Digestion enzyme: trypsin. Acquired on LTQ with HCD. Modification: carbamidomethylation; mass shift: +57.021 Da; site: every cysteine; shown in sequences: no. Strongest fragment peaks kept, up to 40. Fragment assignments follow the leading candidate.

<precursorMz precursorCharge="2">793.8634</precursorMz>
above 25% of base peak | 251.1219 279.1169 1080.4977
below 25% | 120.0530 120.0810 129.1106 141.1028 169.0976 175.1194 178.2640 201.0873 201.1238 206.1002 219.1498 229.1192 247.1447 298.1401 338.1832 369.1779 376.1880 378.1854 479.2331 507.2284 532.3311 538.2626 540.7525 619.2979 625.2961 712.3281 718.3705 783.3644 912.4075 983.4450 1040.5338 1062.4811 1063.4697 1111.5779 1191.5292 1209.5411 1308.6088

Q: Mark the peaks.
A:
175.1194: y1 +R
338.1832: y2 +Y
538.2626: y4 +AE
625.2961: y5 +S
712.3281: y6 +S
783.3644: y7 +A
912.4075: y8 +E
983.4450: y9 +A
1080.4977: y10 +P
540.7525: y10++
1209.5411: y11 +E
1308.6088: y12 +V
279.1169: b2 +MF
378.1854: b3 +V
507.2284: b4 +E
1062.4811: y10-H2O
1063.4697: y10-NH3
1191.5292: y11-H2O
251.1219: a2
479.2331: a4
141.1028: PA-CO internal
169.0976: PA internal
201.0873: AE internal
201.1238: VE-CO internal
219.1498: FV-CO internal
229.1192: VE internal
247.1447: FV internal
298.1401: EPA internal
369.1779: PAEA internal
376.1880: FVE internal
120.0810: imm. F

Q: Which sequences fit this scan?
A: MFVEPAEASSAEYR 0.99

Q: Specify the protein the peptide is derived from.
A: Methyl-accepting chemotaxis protein (mcpY, Q2KB20), residues 59 to 72.

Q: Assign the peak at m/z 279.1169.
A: The signal at m/z 279.1169 is annotated b2: the first 2 residues (MF), charge 1+.